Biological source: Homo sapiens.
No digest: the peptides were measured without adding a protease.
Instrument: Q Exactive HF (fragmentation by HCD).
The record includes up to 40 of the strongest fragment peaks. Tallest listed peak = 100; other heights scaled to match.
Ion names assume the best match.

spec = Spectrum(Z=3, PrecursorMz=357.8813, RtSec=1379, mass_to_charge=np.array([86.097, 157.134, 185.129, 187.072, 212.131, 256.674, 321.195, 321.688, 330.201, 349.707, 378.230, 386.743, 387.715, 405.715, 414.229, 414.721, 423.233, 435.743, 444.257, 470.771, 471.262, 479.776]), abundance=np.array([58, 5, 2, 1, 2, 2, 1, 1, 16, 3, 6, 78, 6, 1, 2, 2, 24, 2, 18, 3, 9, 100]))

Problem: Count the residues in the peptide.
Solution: It has 9 residues.

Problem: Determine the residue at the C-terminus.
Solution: Leucine or isoleucine (L/I)

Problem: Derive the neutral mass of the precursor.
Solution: Subtract 1.00728 from the m/z and multiply the result by 3: 1070.622 Da.

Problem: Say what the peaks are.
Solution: y6^2 at 386.743 | y7^2 +D at 444.257 | y8^2 +A at 479.776 | b2 +IA at 185.129 | b8^2 at 470.771 | y6-17^2 at 378.230 | y7-17^2 at 435.743 | y8-17^2 at 471.262 | a2 at 157.134 | AD internal at 187.072 | immonium L/I at 86.097

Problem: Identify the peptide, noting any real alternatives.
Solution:
* IADARRKEL - confident

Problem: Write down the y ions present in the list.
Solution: y6, y7 and y8.

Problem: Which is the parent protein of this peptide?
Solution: ATP-dependent DNA/RNA helicase DHX36 (DHX36, Q9H2U1), residues 740 to 748.

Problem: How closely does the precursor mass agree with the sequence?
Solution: The m/z should be 357.8805 in theory, so the error is +2.3 ppm.

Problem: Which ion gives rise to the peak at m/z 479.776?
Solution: m/z 479.776 is y8^2: the last 8 residues (ADARRKEL), charge 2+.